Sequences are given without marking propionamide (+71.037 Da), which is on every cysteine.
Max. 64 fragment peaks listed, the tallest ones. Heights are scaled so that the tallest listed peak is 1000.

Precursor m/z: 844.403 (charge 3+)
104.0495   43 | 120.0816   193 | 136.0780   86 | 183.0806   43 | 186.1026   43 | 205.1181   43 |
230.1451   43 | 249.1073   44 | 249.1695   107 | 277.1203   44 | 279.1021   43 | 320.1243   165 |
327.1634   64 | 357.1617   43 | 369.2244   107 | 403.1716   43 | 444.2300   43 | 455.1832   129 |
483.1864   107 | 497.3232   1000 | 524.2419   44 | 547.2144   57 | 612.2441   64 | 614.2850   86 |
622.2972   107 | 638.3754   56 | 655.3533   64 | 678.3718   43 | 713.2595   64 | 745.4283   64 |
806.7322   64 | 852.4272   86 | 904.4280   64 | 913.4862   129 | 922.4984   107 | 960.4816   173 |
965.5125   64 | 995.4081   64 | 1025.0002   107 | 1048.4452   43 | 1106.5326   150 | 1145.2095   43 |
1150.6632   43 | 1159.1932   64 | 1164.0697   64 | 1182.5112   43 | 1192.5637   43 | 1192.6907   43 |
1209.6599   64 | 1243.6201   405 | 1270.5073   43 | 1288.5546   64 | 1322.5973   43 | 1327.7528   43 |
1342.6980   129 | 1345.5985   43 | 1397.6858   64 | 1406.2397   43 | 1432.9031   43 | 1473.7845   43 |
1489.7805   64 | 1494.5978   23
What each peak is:
y4: 497.3232
y8: 913.4862
y11 +GCV: 1243.6201
y12 +V: 1342.6980
y13 +F: 1489.7805
y17 2+: 960.4816
y18 2+ +E: 1025.0002
y19 2+ +Y: 1106.5326
y20 2+ +D: 1164.0697
y21 2+ +G: 1192.5637
b3 +FGD: 320.1243
b4 +Y: 483.1864
b11: 1288.5546
b12 +G: 1345.5985
immonium F: 120.0816
immonium Y: 136.0780
Peptide matches: {"FGDYETDLTFVGCVGMLDPPRK": "99%"}
Formula: C113H171N27O35S2 | Share of listed intensity explained: 52% | Cleavages seen: 11 of 21 | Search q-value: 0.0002 | Stretches of unproven order: T6-T9, C13-V14, G15-D18, P19-K22

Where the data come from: Sample origin: Dicentrarchus labrax. Conditions of this sample: run type: pooled QC. Peptides were produced with trypsin as the protease. Source instrument: TripleTOF 5600.